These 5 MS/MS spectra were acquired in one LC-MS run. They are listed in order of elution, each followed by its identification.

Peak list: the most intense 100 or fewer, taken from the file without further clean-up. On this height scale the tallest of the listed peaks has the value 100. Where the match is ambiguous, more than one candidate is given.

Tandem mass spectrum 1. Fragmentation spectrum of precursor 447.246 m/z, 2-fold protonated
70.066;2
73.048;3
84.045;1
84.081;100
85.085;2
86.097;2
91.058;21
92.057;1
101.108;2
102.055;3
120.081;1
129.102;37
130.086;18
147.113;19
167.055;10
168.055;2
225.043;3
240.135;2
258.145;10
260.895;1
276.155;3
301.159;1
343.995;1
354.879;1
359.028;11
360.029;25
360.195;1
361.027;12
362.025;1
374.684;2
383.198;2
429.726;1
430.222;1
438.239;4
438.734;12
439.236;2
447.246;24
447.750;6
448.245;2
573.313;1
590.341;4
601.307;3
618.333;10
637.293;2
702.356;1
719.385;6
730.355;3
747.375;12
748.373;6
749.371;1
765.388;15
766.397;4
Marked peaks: 147.11 y(1) | 276.16 y(2) | 765.39 y(6) | 383.20 y(6)(2+) | 618.33 b(5) | 747.38 b(6) | 129.10 y(1)-H2O | 130.09 y(1)-NH3 | 258.15 y(2)-H2O | 374.68 y(6)-NH3(2+) | 601.31 b(5)-NH3 | 301.16 b(5)-NH3(2+) | 730.36 b(6)-NH3 | 101.11 a(1) | 590.34 a(5) | 719.39 a(6) | 438.24 prec-H2O(2+) | 438.73 prec-NH3(2+) | 447.25 prec(2+) | 84.05 immonium E-H2O | 84.08 immonium K-NH3 | 102.06 immonium E | 120.08 immonium F | 85.09 immonium K-NH3+i | 439.24 prec-NH3(2+)+i | 447.75 prec(2+)+i | 748.37 b(6)+i | 749.37 b(6)+2i | 766.40 y(6)+i
Interpretation: KFRGEEK
Reliability: strong, 90%
Matched intensity: 74%

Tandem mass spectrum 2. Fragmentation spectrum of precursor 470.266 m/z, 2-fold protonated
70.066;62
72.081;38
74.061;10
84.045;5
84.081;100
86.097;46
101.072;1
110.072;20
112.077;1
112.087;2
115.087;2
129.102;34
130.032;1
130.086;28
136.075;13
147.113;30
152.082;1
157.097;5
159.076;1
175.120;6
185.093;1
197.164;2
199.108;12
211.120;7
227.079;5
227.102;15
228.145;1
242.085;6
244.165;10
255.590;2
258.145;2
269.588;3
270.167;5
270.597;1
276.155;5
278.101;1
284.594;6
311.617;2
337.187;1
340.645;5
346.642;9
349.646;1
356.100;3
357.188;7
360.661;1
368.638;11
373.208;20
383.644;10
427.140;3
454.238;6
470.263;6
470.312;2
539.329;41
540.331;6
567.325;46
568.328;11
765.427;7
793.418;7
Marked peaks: 147.11 y(1) | 276.16 y(2) | 373.21 y(3) | 228.15 b(2) | 357.19 b(3) | 454.24 b(4) | 567.33 b(5) | 793.42 b(7) | 129.10 y(1)-H2O | 130.09 y(1)-NH3 | 258.15 y(2)-H2O | 211.12 b(2)-NH3 | 539.33 a(5) | 765.43 a(7) | 470.26 prec(2+) | 70.07 immonium P | 84.05 immonium E-H2O | 84.08 immonium K-NH3 | 86.10 immonium L/I | 112.09 immonium R-NH3 | 540.33 a(5)+i | 568.33 b(5)+i
Interpretation: AREPIPEK
Reliability: very strong, 99%
Matched intensity: 69%

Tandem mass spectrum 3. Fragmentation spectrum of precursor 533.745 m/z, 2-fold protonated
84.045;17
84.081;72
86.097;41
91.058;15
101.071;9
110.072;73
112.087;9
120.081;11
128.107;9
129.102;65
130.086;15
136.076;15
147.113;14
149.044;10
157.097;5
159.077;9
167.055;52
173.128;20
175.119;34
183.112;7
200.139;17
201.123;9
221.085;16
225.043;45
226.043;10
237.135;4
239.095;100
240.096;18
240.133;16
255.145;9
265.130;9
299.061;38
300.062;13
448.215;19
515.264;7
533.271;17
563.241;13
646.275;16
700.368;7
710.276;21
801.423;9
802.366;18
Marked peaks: 175.12 y(1) | 448.22 y(4) | 563.24 y(5) | 710.28 y(6) | 201.12 b(2) | 646.28 y(6)-CH4SO | 802.37 y(8)-CH4SO | 183.11 b(2)-H2O | 240.13 b(3)-H2O | 173.13 a(2) | 112.09 immonium R-NH3
Interpretation: VTGVM[Oxidation]DTGDR
Reliability: very strong, 99%
Matched intensity: 19%

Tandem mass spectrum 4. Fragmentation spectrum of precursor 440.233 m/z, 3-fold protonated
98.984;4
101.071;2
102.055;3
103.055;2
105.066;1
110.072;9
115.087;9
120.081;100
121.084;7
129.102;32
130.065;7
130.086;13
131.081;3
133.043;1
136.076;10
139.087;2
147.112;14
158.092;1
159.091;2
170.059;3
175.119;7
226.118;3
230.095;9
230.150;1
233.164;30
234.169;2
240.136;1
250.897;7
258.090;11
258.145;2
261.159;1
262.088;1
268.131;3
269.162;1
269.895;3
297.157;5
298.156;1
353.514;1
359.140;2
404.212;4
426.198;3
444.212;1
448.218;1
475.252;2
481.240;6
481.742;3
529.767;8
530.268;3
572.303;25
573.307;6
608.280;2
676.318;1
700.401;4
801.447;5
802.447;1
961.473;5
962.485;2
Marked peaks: 147.11 y(1) | 404.21 y(4) | 475.25 y(5) | 572.30 y(6) | 700.40 y(7) | 801.45 y(8) | 961.47 y(9) | 481.24 y(9)(2+) | 529.77 y(10)(2+) | 353.51 y(10)(3+) | 261.16 b(2) | 129.10 y(1)-H2O | 130.09 y(1)-NH3 | 258.15 y(2)-H2O | 130.07 y(2)-NH3(2+) | 233.16 a(2) | 226.12 PAG internal | 230.10 PC[Carbamidomethyl]-CO internal | 230.15 TK internal | 258.09 PC[Carbamidomethyl] internal | 297.16 PAGA internal | 359.14 PC[Carbamidomethyl]T internal | 426.20 PAGAE internal | 102.06 immonium E | 120.08 immonium F | 133.04 immonium C(cam) | 121.08 immonium F+i | 234.17 a(2)+i | 481.74 y(9)(2+)+i | 530.27 y(10)(2+)+i | 573.31 y(6)+i | 802.45 y(8)+i
Interpretation: FLPC[Carbamidomethyl]TKPAGAEK
Reliability: very strong, 99%
Matched intensity: 81%

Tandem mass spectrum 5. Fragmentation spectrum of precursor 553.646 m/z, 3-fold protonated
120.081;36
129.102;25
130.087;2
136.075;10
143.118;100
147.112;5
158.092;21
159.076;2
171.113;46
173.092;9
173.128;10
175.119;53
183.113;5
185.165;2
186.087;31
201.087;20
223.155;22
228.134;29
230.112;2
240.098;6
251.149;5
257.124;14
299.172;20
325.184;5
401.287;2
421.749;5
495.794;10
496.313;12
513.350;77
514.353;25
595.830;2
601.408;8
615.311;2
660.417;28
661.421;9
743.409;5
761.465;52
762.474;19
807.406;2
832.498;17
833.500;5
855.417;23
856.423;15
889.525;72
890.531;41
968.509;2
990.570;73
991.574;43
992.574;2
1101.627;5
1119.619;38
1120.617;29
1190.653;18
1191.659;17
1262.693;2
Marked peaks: 175.12 y(1) | 513.35 y(4) | 660.42 y(5) | 761.47 y(6) | 832.50 y(7) | 889.53 y(8) | 990.57 y(9) | 495.79 y(9)(2+) | 1119.62 y(10) | 1190.65 y(11) | 595.83 y(11)(2+) | 171.11 b(2) | 158.09 y(1)-NH3 | 143.12 a(2) | 159.08 TG internal | 173.09 AT internal | 186.09 NA internal | 201.09 AE internal | 228.13 IN internal | 230.11 TGA internal | 257.12 NAA internal | 299.17 INA internal | 120.08 immonium F | 514.35 y(4)+i | 661.42 y(5)+i | 762.47 y(6)+i | 833.50 y(7)+i | 890.53 y(8)+i | 991.57 y(9)+i | 992.57 y(9)+2i | 1120.62 y(10)+i | 1191.66 y(11)+i
Interpretation: AVINAAETGATFPLKR
Reliability: very strong, 99%
Matched intensity: 84%

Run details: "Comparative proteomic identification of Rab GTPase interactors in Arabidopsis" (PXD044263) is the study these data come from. Species: Arabidopsis thaliana. The study sought candidate interactors of post-Golgi Rab GTPases in Arabidopsis roots. GFP-tagged RAB-A5c, RAB-A2a and RAB-G3f were pulled down with anti-GFP beads from crosslinked microsomes, with untagged wild-type Col-0 plants as control, about three replicates per line. Interactor lists were ranked by comparing the proteomes. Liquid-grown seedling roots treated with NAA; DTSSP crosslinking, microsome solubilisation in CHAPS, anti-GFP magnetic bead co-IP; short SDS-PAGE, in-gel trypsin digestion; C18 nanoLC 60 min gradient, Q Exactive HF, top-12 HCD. Sample details: strain: Col-0; material: roots; treatment: naphthyl acetic acid; dose: 5 µM; time: 3 days after treatment (17 days growth); medium: 0.3x Murashige and Skoog, 1% sucrose, liquid; extract: anti-GFP co-immunoprecipitation of crosslinked microsomes. Digestion enzyme: trypsin.